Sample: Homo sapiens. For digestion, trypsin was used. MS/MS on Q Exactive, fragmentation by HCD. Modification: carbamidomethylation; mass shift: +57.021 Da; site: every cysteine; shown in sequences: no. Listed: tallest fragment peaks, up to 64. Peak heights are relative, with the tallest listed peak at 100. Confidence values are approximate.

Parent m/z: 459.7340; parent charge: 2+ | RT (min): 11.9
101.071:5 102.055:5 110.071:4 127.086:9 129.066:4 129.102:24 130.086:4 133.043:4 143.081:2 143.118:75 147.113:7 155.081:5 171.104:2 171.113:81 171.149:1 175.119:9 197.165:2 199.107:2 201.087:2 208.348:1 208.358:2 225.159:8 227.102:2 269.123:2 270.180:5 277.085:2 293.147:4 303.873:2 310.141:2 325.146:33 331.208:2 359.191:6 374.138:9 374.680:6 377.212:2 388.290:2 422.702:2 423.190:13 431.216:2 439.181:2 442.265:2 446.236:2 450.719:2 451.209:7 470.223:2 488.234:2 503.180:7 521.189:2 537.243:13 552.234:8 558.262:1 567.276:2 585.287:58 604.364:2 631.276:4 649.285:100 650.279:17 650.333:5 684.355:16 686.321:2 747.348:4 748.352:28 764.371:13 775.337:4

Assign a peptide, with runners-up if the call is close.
{"AVVPEM[+15.9949]EK": "almost certain"}

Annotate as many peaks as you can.
E immonium	102.06
y1-H2O+	129.10
y1-NH3+	130.09
a2+	143.12
y1+	147.11
b2+	171.11
PE-CO internal	199.11
PE internal	227.10
b3+	270.18
EM[+15.9949] internal	277.09
y5-CH4SO++	293.15
y5++	325.15
y3-CH4SO+	359.19
PEM[+15.9949] internal	374.14
y6++	374.68
y3+	423.19
y4-CH4SO+	488.23
PEM[+15.9949]E internal	503.18
y4+	552.23
y5-CH4SO+	585.29
y5-H2O+	631.28
y5+	649.29
y6-CH4SO+	684.36
y6+	748.35

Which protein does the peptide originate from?
Putative dehydrogenase/reductase SDR family member 4-like 1 (DHRS4L1, P0CG22), residues 154 to 161 (other genes whose proteins hold it: 2).

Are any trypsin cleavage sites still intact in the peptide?
There are none.

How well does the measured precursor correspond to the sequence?
Theoretical m/z = 459.7337, thus error = +0.7 ppm.

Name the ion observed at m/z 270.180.
m/z 270.180: b3+, the first 3 residues (AVV), charge 1+.